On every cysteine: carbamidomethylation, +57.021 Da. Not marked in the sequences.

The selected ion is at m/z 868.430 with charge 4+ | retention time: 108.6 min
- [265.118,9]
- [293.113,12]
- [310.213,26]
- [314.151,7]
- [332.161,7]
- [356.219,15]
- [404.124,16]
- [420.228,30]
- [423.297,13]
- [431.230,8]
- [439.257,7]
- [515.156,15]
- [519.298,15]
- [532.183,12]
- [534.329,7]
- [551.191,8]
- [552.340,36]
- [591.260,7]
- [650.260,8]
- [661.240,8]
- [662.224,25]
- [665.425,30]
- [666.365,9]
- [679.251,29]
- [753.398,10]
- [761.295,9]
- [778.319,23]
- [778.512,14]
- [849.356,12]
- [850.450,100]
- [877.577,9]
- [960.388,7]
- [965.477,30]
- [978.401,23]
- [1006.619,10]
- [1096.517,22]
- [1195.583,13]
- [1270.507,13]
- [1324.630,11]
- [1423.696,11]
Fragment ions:
420.228 y3
519.298 y4
666.365 y5
753.398 y6
850.450 y7
965.477 y8
1096.517 y9
1195.583 y10
1324.630 y11
1423.696 y12
404.124 b3
532.183 b4
679.251 b5
778.319 b6
849.356 b7
978.401 b8
1270.507 b10
515.156 b4-NH3
661.240 b5-H2O
662.224 b5-NH3
761.295 b6-NH3
960.388 b8-H2O
265.118 int. EY-CO
293.113 int. EY
310.213 int. PVL
314.151 int. PSF-H2O
332.161 int. PSF
356.219 int. LIE
423.297 int. PVLI
431.230 int. PSFV
439.257 int. EPVL
551.191 int. CDQF
552.340 int. PVLIE
591.260 int. PSFVC
665.425 int. PVLIEI
Putative IDs:
#1 QCDQFVAEYEPVLIEILVEVMDPSFVCLK, probability 99%
Explained intensity: 93%
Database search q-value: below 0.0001
Protein: Prosaposin (PSAP, P07602)
Order not fixed by the main ion series: Q1-D3, Y9-E10, P11-L17, C27-K29

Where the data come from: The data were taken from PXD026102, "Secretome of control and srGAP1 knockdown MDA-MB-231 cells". Source organism: Homo sapiens. Digestion of the proteins employed trypsin. Instrument of acquisition: Q Exactive HF.